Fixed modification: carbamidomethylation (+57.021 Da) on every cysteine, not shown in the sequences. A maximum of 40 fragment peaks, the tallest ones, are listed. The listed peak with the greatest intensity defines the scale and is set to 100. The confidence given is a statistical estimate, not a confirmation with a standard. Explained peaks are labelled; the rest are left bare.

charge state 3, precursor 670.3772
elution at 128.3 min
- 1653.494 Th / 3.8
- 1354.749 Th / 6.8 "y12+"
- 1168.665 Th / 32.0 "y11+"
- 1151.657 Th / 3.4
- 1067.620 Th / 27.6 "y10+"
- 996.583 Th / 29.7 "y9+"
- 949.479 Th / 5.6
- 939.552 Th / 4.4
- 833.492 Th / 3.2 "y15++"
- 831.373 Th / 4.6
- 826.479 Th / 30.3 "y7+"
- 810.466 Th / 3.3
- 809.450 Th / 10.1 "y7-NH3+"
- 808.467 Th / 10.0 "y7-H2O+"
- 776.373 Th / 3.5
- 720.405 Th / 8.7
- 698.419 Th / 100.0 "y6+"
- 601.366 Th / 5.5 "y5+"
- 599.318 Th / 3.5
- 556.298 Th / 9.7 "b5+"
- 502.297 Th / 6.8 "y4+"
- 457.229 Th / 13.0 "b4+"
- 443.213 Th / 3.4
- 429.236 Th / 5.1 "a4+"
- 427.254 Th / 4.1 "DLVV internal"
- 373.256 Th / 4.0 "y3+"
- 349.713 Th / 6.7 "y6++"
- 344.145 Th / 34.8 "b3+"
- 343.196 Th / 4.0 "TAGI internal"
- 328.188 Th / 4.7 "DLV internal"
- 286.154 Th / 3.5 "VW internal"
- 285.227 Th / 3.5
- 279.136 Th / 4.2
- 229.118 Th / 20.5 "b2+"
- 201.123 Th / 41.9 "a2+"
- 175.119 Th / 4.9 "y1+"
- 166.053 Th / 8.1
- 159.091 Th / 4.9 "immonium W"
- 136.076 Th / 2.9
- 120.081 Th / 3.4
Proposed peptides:
  DIDLVVWTAGIQPVEVVR: 99%
Molecular formula: C92H149N23O27
Monoisotopic mass: 2008.0993 Da
Precursor error: +5.2 ppm
Explained intensity: 86%
Backbone bonds with an ion: 14 of 17
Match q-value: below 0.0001
Order not shown by the fragments: D1-I2, G10-I11

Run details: Taxon: Staphylococcus aureus. Digestion enzyme: trypsin. Measured on Orbitrap Fusion Lumos.